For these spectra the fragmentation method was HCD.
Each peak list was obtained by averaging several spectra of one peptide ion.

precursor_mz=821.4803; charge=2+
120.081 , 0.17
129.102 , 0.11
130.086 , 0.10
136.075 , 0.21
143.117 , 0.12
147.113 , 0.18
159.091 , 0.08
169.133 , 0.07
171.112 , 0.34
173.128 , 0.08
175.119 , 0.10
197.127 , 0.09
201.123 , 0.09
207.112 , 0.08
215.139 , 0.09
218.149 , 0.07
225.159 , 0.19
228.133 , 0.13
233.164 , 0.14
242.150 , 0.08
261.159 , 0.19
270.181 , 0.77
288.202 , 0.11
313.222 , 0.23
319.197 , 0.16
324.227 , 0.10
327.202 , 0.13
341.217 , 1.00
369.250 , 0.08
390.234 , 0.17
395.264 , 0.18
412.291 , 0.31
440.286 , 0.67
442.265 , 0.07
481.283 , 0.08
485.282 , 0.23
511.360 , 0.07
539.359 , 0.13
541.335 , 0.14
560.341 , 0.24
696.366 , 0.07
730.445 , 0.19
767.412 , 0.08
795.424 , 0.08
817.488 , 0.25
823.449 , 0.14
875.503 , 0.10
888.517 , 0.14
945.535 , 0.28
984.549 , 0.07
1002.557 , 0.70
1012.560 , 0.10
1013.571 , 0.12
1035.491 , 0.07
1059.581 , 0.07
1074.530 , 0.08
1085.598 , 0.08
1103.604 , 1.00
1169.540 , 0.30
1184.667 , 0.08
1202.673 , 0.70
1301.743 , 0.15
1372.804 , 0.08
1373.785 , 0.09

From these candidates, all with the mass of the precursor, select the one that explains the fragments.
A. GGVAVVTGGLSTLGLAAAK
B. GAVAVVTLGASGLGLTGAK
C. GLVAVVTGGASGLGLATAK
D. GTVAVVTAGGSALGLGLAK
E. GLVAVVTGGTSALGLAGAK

Choice C (GLVAVVTGGASGLGLATAK).

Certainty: very strong
Assigned peaks: y1-H2O 129.10, y1-NH3 130.09, a2 143.12, y1 147.11, b2 171.11, y2-NH3 201.12, y2 218.15, GLG internal 228.13, GLA internal 242.15, b3 270.18, a4 313.22, y3 319.20, b4 341.22, VAVV internal 369.25, y4 390.23, a5 412.29, b5 440.29, a6 511.36, b6 539.36, y6 560.34, y8 730.45, y10 888.52, y11 945.54, y12-H2O 984.55, y12 1002.56, y13-H2O 1085.60, y13 1103.60, y14-H2O 1184.67, y14 1202.67, y15 1301.74